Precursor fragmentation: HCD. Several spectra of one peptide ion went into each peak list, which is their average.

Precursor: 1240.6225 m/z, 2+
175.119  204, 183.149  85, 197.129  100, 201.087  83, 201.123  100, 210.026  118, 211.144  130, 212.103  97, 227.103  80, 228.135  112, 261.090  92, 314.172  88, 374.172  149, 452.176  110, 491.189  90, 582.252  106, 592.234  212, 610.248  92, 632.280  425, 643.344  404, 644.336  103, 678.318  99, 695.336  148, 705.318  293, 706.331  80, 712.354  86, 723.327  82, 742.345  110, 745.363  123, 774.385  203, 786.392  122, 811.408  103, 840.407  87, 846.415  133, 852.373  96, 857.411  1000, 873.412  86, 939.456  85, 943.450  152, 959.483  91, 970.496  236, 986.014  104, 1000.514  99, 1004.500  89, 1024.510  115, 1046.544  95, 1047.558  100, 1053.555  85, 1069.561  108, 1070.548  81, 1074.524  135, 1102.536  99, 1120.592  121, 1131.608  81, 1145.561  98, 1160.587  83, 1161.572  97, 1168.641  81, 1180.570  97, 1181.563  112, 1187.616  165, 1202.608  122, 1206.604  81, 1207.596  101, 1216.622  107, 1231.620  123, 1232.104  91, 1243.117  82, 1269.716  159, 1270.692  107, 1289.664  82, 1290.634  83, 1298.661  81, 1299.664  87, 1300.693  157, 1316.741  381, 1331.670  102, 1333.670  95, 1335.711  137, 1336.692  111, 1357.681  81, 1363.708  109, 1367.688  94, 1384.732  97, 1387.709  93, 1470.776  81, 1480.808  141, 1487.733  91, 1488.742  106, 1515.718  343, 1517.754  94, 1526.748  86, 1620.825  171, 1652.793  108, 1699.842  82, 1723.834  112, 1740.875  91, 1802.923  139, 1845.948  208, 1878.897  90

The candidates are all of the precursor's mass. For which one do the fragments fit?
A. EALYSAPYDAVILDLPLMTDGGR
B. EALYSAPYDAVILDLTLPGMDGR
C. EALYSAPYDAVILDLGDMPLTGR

B, EALYSAPYDAVILDLTLPGMDGR. Matched b and y ions by option: 11 for A, 13 for B and 11 for C.

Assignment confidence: 99%
Fragment annotation: 175.119 y1, 201.087 b2, 314.172 b3, 632.280 y6, 745.363 y7, 846.415 y8, 959.483 y9, 1074.524 y10, 1180.570 b11, 1181.563 b11 iso1, 1187.616 y11, 1231.620 precursor-H2O(2+), 1232.104 precursor-NH3(2+), 1300.693 y12, 1470.776 y14, 1845.948 y17